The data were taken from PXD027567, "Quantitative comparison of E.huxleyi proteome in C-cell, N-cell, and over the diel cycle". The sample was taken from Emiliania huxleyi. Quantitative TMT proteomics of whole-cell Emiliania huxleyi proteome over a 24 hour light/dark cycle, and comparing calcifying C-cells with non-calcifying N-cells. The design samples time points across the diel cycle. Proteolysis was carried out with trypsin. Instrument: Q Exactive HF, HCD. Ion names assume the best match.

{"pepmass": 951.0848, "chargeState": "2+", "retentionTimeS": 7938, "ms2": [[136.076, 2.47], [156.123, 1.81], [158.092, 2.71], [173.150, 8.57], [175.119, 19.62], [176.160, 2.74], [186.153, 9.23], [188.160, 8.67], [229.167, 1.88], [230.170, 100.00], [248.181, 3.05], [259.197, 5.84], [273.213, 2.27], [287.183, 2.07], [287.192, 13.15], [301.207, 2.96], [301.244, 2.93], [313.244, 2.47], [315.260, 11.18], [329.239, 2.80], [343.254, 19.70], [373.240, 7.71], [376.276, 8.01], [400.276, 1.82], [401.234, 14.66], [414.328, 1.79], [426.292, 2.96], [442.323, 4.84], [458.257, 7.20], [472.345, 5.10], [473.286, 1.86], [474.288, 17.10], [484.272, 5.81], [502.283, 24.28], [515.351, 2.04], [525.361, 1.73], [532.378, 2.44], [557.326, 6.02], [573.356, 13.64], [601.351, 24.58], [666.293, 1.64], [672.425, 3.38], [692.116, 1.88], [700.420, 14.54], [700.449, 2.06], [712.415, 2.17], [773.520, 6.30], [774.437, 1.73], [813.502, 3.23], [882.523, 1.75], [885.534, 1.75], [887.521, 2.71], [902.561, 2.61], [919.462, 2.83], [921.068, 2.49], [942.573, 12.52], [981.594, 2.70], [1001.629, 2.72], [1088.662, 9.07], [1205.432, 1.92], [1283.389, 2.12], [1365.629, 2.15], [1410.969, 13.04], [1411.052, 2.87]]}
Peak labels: 175.119 = y1 | 532.378 = y2 | 773.520 = y4 | 902.561 = y5 | 1001.629 = y6 | 1088.662 = y7 | 700.449 = y10++ | 287.192 = b1 | 401.234 = b2 | 502.283 = b3 | 601.351 = b4 | 700.420 = b5 | 813.502 = b6 | 158.092 = y1-NH3 | 515.351 = y2-NH3 | 885.534 = y5-NH3 | 484.272 = b3-H2O | 882.523 = b7-H2O | 981.594 = b8-H2O | 259.197 = a1 | 373.240 = a2 | 474.288 = a3 | 573.356 = a4 | 672.425 = a5 | 942.573 = precursor-NH3++ | 230.170 = whole tag
Best match: [TMT6plex]-GNTVVLSVEQIK[TMT6plex]R [99%]
Formula: C78[13C]8H151N21[15N]2O24
Mass error: +2.1 ppm
Cleavages seen: 11 of 12
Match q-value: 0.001
Protein: Photosystem II extrinsic protein V (psbV, Q4G368)
Protein positions: 43-55
Observed mass: 1900.155 Da
Order taken from the database: Q10-I11